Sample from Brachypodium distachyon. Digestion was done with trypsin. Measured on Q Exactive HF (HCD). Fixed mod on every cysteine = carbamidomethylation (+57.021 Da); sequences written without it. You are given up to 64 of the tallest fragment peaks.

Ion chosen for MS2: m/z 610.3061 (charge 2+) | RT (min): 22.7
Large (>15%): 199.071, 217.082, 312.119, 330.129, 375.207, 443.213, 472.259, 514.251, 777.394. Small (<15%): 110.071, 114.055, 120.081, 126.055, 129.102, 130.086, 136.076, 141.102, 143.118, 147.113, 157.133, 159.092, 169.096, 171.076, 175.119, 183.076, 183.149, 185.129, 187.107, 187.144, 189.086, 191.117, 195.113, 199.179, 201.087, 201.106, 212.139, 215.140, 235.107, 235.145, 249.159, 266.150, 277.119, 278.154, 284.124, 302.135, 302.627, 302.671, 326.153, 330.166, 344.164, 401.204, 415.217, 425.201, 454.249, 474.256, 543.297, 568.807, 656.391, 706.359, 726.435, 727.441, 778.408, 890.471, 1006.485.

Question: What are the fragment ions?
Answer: y1 (147.113) | y2 (278.154) | y3 (375.207) | y4 (472.259) | y5 (543.297) | y6 (706.359) | y7 (777.394) | y8 (890.471) | b1 (114.055) | b2 (201.087) | b3 (330.129) | b4 (443.213) | b5 (514.251) | y1-H2O (129.102) | y1-NH3 (130.086) | y4-H2O (454.249) | b2-H2O (183.076) | b3-H2O (312.119) | b4-H2O (425.201) | a3 (302.135) | a4 (415.217) | internal AP-CO (141.102) | internal LA-CO (157.133) | internal AP (169.096) | internal LA (185.129) | internal SE-CO (189.086) | internal PP (195.113) | internal SE-H2O (199.071) | internal SE (217.082) | internal AY (235.107) | internal APP (266.150) | internal PPM (326.153) | internal SEL (330.166) | internal SELA (401.204) | Y immonium (136.076)

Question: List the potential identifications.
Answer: [Acetyl]-ASELAYAPPMK
ID confidence: very high
Not ruled out: none found

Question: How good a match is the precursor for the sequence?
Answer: We calculate m/z 610.3050, so the error is +1.8 ppm.

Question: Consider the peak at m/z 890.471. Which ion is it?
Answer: The peak at m/z 890.471 is assigned to y8, which represents the last 8 residues (LAYAPPMK), charge 1+.

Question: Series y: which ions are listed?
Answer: y1, y2, y3, y4, y5, y6, y7 and y8.